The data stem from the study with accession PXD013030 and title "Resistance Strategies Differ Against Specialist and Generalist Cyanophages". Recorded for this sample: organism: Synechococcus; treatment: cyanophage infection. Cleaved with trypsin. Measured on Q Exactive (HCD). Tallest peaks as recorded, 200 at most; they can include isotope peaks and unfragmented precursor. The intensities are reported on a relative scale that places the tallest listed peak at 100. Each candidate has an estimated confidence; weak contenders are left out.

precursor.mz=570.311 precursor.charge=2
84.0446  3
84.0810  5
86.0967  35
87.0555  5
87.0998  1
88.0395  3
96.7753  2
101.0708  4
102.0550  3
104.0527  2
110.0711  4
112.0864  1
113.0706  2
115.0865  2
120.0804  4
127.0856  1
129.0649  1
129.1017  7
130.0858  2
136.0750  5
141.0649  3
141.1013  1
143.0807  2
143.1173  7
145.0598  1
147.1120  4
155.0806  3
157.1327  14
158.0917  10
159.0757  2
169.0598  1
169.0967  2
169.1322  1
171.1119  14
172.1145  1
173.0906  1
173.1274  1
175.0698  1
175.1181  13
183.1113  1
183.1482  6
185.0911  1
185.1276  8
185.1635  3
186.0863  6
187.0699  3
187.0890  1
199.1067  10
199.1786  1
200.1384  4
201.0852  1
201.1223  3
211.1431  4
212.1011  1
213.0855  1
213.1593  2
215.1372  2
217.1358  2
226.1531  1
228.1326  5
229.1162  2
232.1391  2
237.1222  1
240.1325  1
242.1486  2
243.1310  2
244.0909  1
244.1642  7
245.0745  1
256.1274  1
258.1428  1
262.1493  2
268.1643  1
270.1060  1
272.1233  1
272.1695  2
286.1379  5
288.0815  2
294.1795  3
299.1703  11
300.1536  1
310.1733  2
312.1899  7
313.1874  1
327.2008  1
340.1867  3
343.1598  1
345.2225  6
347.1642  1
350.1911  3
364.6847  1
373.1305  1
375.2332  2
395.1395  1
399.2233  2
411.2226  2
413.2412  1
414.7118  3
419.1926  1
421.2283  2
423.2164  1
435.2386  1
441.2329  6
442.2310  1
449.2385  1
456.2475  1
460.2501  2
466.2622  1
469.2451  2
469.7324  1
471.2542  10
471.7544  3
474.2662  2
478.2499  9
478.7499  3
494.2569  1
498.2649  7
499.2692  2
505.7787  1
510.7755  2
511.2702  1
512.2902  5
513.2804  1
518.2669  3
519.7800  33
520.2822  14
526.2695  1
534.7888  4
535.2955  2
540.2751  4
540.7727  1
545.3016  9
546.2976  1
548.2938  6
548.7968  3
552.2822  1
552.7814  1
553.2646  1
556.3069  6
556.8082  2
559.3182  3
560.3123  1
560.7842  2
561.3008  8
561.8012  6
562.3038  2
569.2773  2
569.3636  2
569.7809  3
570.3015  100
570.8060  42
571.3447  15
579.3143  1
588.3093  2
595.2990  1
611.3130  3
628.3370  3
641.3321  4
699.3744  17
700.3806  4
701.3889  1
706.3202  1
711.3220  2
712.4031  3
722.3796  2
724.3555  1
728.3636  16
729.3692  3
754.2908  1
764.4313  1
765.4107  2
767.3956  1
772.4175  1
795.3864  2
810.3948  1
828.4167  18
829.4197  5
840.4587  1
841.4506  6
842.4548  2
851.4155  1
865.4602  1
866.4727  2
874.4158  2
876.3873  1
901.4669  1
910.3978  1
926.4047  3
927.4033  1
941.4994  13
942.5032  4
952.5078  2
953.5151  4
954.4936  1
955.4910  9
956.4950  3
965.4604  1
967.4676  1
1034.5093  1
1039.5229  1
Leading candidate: ALNLSEHLSR (0.99)
Modifications: none | Monoisotopic mass: 1138.6095 Da | Matched intensity: 24% | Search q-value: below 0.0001 | Order taken from the database: none
Ion assignments: 175.1181 y1, 262.1493 y2, 375.2332 y3, 512.2902 y4, 641.3321 y5, 728.3636 y6, 364.6847 y6^2, 841.4506 y7, 421.2283 y7^2, 955.4910 y8, 478.2499 y8^2, 534.7888 y9^2, 185.1276 b2, 299.1703 b3, 158.0917 y1-NH3, 469.2451 y8-H2O^2, 469.7324 y8-NH3^2, 157.1327 a2, 561.3008 parent-H2O^2, 84.0446 immonium E-H2O, 86.0967 immonium L/I, 87.0555 immonium N, 102.0550 immonium E, 110.0711 immonium H, 112.0864 immonium R-NH3, 87.0998 immonium L/I M+1, 478.7499 y8^2 M+1, 535.2955 y9^2 M+1, 561.8012 parent-H2O^2 M+1, 562.3038 parent-H2O^2 M+2, 729.3692 y6 M+1, 842.4548 y7 M+1, 956.4950 y8 M+1